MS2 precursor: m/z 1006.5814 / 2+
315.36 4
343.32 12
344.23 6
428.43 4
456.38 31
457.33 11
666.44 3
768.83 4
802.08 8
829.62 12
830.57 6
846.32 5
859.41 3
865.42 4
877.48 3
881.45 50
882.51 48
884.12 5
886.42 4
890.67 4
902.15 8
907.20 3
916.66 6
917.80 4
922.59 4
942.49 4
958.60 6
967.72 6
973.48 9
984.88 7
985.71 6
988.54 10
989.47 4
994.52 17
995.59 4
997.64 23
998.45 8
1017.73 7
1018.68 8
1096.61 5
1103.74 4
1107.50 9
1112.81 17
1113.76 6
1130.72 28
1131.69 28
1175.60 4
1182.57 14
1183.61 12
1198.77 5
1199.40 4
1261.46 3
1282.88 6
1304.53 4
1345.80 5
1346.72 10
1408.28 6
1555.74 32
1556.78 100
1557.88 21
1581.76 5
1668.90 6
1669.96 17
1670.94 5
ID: [TMT6plex]-LIGDRPNTYIYTK[TMT6plex] (uncertain)
Observed mass: 2011.148 Da
Fragment assignments: y5 916.66 | y6 1017.73 | y7 1131.69 | y11 1556.78 | y12 1669.96 | b1 343.32 | b2 456.38 | b6 881.45 | b7 995.59 | b8 1096.61 | a1 315.36 | a2 428.43 | a7 967.72 | prec-H2O++ 997.64 | b2 isotope 457.33 | y5 isotope 917.80 | y11 isotope 1557.88 | y12 isotope 1670.94

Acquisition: This sample is of Homo sapiens origin. Enzymatic digestion was performed using trypsin. The peptide ions were fragmented by CID; the mass spectrometer was Orbitrap Fusion Lumos. Fragment tolerance: 0.5 m/z.